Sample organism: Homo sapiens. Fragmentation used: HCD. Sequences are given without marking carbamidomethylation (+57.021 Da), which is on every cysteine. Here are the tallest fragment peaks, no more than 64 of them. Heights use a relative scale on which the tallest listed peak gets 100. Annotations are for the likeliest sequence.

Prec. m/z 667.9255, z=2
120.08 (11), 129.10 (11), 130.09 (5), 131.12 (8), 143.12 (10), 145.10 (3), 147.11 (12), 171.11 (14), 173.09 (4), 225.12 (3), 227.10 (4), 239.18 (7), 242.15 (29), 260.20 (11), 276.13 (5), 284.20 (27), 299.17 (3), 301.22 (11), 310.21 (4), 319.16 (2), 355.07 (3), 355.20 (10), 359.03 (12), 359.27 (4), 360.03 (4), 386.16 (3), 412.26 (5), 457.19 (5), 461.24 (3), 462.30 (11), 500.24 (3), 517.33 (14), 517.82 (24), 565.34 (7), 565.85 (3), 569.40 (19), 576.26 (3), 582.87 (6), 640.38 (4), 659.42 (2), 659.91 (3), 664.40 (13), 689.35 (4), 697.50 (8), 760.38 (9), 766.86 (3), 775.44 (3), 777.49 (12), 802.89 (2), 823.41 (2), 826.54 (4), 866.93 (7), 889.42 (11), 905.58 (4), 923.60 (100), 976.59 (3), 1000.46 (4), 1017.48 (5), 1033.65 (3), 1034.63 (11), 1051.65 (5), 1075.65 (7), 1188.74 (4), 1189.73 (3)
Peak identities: 147.11 y1, 260.20 y2, 359.27 y3, 569.40 y5, 697.50 y6, 826.54 y7, 923.60 y8, 462.30 y8++, 1051.65 y9, 582.87 y10++, 171.11 b2, 284.20 b3, 412.26 b4, 976.59 b9, 1075.65 b10, 1188.74 b11, 129.10 y1-H2O, 130.09 y1-NH3, 905.58 y8-H2O, 1033.65 y9-H2O, 1034.63 y9-NH3, 517.33 y9-H2O++, 517.82 y9-NH3++, 143.12 a2, 659.42 p-NH3++, 227.10 internal PE, 242.15 internal LQ, 310.21 internal PIV, 355.20 internal PEK, 664.40 internal PEKPIV, 659.91 p-NH3++ M+1
What it could be: {"GLLQPEKPIVLK": "99%"}
Calculated mass: 1333.8333 Da | Share of listed intensity explained: 69% | Backbone bonds with an ion: 9 of 11 | Source protein: Cytochrome P450 3A5 (CYP3A5, P20815)